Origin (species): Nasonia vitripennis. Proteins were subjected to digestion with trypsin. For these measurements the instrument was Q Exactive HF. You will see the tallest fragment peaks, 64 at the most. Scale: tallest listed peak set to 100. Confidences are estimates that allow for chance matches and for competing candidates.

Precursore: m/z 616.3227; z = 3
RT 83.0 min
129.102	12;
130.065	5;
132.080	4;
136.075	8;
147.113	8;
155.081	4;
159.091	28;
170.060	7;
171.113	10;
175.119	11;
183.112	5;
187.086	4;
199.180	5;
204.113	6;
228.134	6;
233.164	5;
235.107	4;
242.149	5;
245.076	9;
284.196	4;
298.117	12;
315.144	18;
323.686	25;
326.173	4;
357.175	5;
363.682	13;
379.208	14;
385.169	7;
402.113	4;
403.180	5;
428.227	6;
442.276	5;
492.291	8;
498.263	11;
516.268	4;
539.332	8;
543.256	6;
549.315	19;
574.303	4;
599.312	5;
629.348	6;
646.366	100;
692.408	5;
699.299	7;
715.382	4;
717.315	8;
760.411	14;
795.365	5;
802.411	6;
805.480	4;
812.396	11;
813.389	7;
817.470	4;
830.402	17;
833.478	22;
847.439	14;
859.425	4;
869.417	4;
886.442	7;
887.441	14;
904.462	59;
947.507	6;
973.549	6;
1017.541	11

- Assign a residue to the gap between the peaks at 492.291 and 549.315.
  The gap is 57.024, which matches glycine (G), residue mass 57.021.

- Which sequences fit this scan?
  * WQLDSSLIGSNPGLGFR (99%)

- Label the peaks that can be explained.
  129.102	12 ?;
130.065	5 ?;
132.080	4 ?;
136.075	8 ?;
147.113	8 ?;
155.081	4 int PG;
159.091	28 imm W;
170.060	7 ?;
171.113	10 int IG;
175.119	11 y1;
183.112	5 ?;
187.086	4 ?;
199.180	5 ?;
204.113	6 ?;
228.134	6 int GLG;
233.164	5 ?;
235.107	4 ?;
242.149	5 int QL;
245.076	9 ?;
284.196	4 int LIG;
298.117	12 b2-NH3;
315.144	18 b2;
323.686	25 y6^2;
326.173	4 ?;
357.175	5 int QLD;
363.682	13 ?;
379.208	14 y3;
385.169	7 ?;
402.113	4 ?;
403.180	5 int LDSS;
428.227	6 b3;
442.276	5 ?;
492.291	8 y4;
498.263	11 ?;
516.268	4 ?;
539.332	8 ?;
543.256	6 b4;
549.315	19 y5;
574.303	4 ?;
599.312	5 ?;
629.348	6 ?;
646.366	100 y6;
692.408	5 ?;
699.299	7 ?;
715.382	4 ?;
717.315	8 b6;
760.411	14 y7;
795.365	5 ?;
802.411	6 a7;
805.480	4 ?;
812.396	11 b7-H2O;
813.389	7 ?;
817.470	4 ?;
830.402	17 b7;
833.478	22 ?;
847.439	14 y8;
859.425	4 ?;
869.417	4 ?;
886.442	7 y9-H2O;
887.441	14 y9-NH3;
904.462	59 y9;
947.507	6 ?;
973.549	6 ?;
1017.541	11 y10

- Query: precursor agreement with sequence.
  m/z (calc) = 616.3197; error = +4.8 ppm.

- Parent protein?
  Sodium/potassium-transporting ATPase subunit beta-2 (100120521, A0A7M7G561), residues 77 to 93.

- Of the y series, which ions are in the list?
  y1, y3, y4, y5, y6, y7, y8, y9 and y10.

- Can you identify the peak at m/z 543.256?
  The annotation at m/z 543.256 is b4, which stands for the first 4 residues (WQLD), charge 1+.